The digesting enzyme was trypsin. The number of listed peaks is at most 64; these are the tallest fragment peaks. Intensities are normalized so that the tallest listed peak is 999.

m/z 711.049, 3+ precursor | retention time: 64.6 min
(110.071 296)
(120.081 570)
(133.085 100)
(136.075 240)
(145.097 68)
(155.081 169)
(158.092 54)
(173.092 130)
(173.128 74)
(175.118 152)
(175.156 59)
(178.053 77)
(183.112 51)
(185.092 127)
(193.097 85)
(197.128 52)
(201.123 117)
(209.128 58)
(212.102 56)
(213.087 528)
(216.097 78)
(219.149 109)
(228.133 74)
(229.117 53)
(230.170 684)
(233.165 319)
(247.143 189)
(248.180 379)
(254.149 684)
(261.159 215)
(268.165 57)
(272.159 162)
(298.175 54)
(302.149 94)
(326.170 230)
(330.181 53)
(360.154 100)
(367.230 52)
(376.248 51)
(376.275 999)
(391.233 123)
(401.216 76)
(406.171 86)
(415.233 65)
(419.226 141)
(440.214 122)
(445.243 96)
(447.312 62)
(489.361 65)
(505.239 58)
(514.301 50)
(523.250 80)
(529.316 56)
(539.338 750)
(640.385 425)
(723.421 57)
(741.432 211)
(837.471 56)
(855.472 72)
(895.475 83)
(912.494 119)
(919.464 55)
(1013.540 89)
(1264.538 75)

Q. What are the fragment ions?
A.
y1 +K[+229.1629]	376.275
y2 +Y	539.338
y3 +T	640.385
y4 +T	741.432
y5 +N	855.472
y6 +G	912.494
y7 +T	1013.540
b2 +AT	173.092
b3 +V	272.159
b4 +F	419.226
y4-H2O	723.421
y5-H2O	837.471
y6-NH3	895.475
b2-H2O	155.081
b3-H2O	254.149
b4-H2O	401.216
b5-H2O	514.301
a2	145.097
a4	391.233
internal TV-CO	173.128
internal TV-H2O	183.112
internal PD-CO	185.092
internal TV	201.123
internal PD	213.087
internal NT	216.097
internal VF-CO	219.149
internal LN	228.133
internal DL	229.117
internal FI-CO	233.165
internal VF	247.143
internal FI	261.159
internal PDL	326.170
internal FPD	360.154
internal PDLN	440.214
Imm-F	120.081
Imm-Y	136.075
tag ion	230.170

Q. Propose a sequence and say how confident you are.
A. {"ATVFIFPDLNTGNTTYK[+229.1629]": "firm, 99%"}

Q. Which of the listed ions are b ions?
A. b2, b3 and b4.

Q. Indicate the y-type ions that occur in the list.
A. y1, y2, y3, y4, y5, y6 and y7.